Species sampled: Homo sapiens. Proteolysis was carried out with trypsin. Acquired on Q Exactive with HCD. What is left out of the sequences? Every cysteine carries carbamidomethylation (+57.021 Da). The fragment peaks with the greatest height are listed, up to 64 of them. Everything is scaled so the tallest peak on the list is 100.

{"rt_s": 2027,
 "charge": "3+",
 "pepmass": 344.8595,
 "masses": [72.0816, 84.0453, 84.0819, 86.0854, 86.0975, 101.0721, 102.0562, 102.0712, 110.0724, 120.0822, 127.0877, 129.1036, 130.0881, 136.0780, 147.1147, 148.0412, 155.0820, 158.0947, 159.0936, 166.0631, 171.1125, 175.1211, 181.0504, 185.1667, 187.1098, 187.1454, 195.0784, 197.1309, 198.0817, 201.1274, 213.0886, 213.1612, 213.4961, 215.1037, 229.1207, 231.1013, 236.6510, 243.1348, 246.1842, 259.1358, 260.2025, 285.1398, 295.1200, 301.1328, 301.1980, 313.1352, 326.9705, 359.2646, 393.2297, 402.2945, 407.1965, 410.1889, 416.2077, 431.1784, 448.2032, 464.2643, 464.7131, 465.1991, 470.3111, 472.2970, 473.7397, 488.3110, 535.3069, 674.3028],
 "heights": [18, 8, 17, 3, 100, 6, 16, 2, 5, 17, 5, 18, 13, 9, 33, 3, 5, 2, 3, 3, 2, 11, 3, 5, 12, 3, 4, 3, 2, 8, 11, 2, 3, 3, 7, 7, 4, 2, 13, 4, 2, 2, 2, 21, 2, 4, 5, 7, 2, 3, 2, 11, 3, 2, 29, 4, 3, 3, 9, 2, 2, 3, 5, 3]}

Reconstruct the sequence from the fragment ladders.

Precursor record: m/z 344.8595 | charge 3+ | neutral mass 1031.557 Da.

Starting from water plus a proton (19.018), the y series reads from the C-terminus:
y1 147.1147: +128.0969 = K
y2 246.1842: +99.0695 = V
y4 488.3110: +242.1268 = a gap, perhaps E + L/I, or K + N
What is left from the last y ion to MH+: 544.25 = a gap, left open

b ions in order from the N-terminus, measured from a proton (1.007):
b2 301.1328: +300.1255 = a gap, perhaps H + Y, or N + W
b3 448.2032: +147.0704 = F
b5 674.3028: +226.0996 = a gap, perhaps E + P
Delta (MH+ - H2O - last b): 340.25 = a gap, left open

Between the cleavages of b 448.2032 and y 488.3110, by the precursor mass: 97.06 = P
Between the cleavages of b 674.3028 and y 488.3110, by the precursor mass: 129.04 = E
Between the cleavages of b 674.3028 and y 246.1842, by the precursor mass: 113.08 = L/I

Result: <300.1255>FPELVK, incomplete where a mass is shown. L stands for leucine or isoleucine, which have the same mass.

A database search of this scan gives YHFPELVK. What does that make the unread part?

Gap 300.1255 -> YH (300.122)
Total: 1031.544 Da calculated, 1031.557 Da from the precursor.

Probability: 0.99
Labelled peaks: {"immonium L/I": 86.10, "y1": 147.11, "b3": 448.20, "b2": 301.13, "y1-H2O": 129.10, "immonium V": 72.08, "immonium F": 120.08, "immonium K-NH3": 84.08, "immonium E": 102.06, "y1-NH3": 130.09, "y2": 246.18, "immonium Y": 136.08, "immonium E-H2O": 84.05, "immonium H": 110.07, "internal LV-CO": 185.17, "b5": 674.30, "y4": 488.31, "internal EL": 243.13, "internal LV": 213.16, "internal HF": 285.14}